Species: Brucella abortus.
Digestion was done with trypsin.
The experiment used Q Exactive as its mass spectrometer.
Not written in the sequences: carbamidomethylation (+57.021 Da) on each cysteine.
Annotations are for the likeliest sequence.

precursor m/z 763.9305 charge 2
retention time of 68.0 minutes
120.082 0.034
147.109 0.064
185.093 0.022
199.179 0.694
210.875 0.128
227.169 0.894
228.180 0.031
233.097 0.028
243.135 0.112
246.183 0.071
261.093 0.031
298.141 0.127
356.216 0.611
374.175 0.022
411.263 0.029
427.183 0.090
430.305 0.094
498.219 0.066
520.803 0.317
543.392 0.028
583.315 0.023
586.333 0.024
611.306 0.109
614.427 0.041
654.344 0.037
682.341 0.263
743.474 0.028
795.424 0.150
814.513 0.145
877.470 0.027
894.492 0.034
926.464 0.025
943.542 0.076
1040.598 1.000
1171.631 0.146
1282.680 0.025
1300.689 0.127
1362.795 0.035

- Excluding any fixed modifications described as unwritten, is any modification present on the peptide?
  None.

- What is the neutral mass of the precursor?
  Mass (neutral) 1525.846 Da, computed as (m/z − 1.00728) × 2.

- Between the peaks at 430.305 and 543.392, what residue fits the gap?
  A residue mass of 113.084, that of leucine or isoleucine (L/I), matches the observed gap of 113.087.

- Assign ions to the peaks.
  y10 1040.598 | a2 199.179 | b3 356.216 | y10 2+ 520.803 | y11 1171.631 | y8 814.513 | PEA internal 298.141 | y12 1300.689 | LE internal 243.135 | PEAEAL internal 611.306 | y4 430.305 | PEAE internal 427.183 | y9 943.542 | y2 246.183 | PEAEA internal 498.219 | y6 614.427 | EM internal 261.093 | y7 743.474 | EM-CO internal 233.097 | y5 543.392 | y12-H2O 1282.680 | y11 2+ 586.333 | LEM internal 374.175

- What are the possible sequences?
  LLEMPEAEALAIVK - almost certain

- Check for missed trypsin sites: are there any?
  No, none.

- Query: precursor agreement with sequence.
  Against the calculated m/z of 763.9286, the error is +2.5 ppm.

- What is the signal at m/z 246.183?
  The ion y2 accounts for m/z 246.183: the last 2 residues (VK), charge 1+.